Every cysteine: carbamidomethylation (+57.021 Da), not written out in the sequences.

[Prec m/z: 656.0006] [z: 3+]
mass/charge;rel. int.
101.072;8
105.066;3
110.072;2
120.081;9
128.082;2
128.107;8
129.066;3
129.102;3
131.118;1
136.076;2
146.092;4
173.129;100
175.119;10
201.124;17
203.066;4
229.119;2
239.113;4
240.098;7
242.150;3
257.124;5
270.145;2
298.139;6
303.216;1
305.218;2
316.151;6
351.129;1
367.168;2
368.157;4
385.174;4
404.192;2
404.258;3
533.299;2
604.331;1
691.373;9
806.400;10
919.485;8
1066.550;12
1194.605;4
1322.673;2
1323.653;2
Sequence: SIDSIQQQFLDSAETKR
ID confidence: 0.99
PTMs: none | Monoisotopic mass: 1964.9803 Da | Mass error: -0.2 ppm | Explained intensity: 81% | Backbone bonds with an ion: 13 of 16 | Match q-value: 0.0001 | Protein match: Phosphoheptose isomerase (gmhA2, Q0K5T5) | Location: 2-18 | Taxon: Cupriavidus necator | Order not fixed by the main ion series: S1-I2, S4-Q6
Matched peaks:
- a2, 173.129
- b2, 201.124
- y9, 1066.550
- y7, 806.400
- y1, 175.119
- y6, 691.373
- imm F, 120.081
- y8, 919.485
- imm Q, 101.072
- b3-H2O, 298.139
- b3, 316.151
- int. QQ, 257.124
- y10, 1194.605
- b4-H2O, 385.174
- int. DS, 203.066
- int. IQ, 242.150
- y3, 404.258
- y11, 1322.673
- y4, 533.299
- int. ID, 229.119
- int. QQF, 404.192
- y5, 604.331
- y2, 303.216

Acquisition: Sample: Cupriavidus necator H16. Sample details: strain: Re2058/pCB113 (derived from H16); material: promoter pull-down eluate from crude protein extract; medium: mineral salts medium with canola oil and urea; treatment: promoter DNA pull-down. Proteolytic enzyme: trypsin. Spectrometer: Q Exactive HF. Fragments with a clear isotope pattern were recalculated as singly charged ions.